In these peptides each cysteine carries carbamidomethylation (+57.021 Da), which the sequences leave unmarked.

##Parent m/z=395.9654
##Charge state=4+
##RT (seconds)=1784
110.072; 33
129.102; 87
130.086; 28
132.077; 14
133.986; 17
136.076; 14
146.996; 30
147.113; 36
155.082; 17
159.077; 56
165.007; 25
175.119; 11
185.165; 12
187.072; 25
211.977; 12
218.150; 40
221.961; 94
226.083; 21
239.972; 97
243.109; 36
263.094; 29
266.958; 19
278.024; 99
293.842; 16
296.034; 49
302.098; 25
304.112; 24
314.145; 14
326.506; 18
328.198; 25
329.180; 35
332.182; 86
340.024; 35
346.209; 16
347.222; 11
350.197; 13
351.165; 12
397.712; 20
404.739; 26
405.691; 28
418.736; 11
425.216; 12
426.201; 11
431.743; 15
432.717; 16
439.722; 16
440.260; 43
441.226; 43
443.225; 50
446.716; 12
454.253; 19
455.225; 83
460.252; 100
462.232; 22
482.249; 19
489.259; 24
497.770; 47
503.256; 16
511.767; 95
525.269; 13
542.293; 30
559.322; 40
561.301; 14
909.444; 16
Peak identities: 147.113 y1 +K, 218.150 y2 +A, 346.209 y3 +Q, 460.252 y4 +N, 559.322 y5 +V, 187.072 b2 +N[+0.9840]A, 302.098 b3 +D, 405.691 b7++, 909.444 b8 +V, 455.225 b8++, 511.767 b9++ +I, 561.301 b10++ +V, 129.102 y1-H2O, 130.086 y1-NH3, 328.198 y3-H2O, 329.180 y3-NH3, 443.225 y4-NH3, 542.293 y5-NH3, 446.716 b8-NH3++, 503.256 b9-NH3++, 159.077 a2, 314.145 int NQA, 110.072 immonium H
Shortlist:
1) N[+0.9840]ADKHKDVIVNQAK - strong
Modified residues: deamidation on N1 | Monoisotopic mass: 1579.8318 Da | Intensity explained: 44% | Protein: Echinoderm microtubule-associated protein-like 4 (Eml4, Q3UMY5) | Protein's organism: Mus musculus | Residues the ladder does not order: N1-A2, K4-D7

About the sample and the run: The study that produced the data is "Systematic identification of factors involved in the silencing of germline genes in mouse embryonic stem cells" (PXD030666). The analysed material came from Mus musculus. The sample: material: embryonic stem cells; genotype: Usp7 knockout; treatment: anti-USP7 immunoprecipitation; extract: USP7 immunoprecipitate. The proteins had been digested by trypsin. The mass spectrometer used for acquisition was Q Exactive Plus.